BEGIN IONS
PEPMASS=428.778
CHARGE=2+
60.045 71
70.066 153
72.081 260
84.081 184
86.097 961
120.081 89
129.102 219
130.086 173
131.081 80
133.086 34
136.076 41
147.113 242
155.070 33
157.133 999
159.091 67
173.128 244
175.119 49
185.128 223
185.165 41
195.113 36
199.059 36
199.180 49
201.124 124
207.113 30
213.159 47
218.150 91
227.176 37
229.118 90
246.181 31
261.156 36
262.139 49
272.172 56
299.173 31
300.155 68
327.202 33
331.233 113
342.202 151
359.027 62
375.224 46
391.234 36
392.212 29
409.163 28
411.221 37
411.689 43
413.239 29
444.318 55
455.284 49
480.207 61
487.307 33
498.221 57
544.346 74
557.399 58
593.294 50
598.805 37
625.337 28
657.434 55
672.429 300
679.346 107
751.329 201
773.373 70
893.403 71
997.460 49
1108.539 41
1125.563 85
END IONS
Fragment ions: 147.113 (y1) | 218.150 (y2) | 331.233 (y3) | 444.318 (y4) | 557.399 (y5) | 672.429 (y6) | 185.128 (b2) | 300.155 (b3) | 413.239 (b4) | 129.102 (y1-H2O) | 130.086 (y1-NH3) | 201.124 (y2-NH3) | 157.133 (a2) | 199.180 (int. LI-CO) | 227.176 (int. LI) | 229.118 (int. ID) | 342.202 (int. IDL) | 455.284 (int. IDLI) | 84.081 (imm. K-NH3) | 86.097 (imm. L/I)
Match: AIDLILAK [secure]
Elemental formula: C40H73N9O11; Intensity explained: 60%; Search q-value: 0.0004; Measured neutral mass: 855.541 Da

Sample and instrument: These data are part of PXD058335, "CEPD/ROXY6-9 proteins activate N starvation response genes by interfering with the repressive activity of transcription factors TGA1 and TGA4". Sample: Arabidopsis thaliana. The sample: strain: Col-0; material: root; treatment: biotin 150 µM, 1 h; extract: streptavidin pull-down of biotinylated proteins. Enzymatic digestion was performed using trypsin. Run on Q Exactive HF. Fragment m/z values are singly charged equivalents where a charge could be assigned, and as recorded otherwise.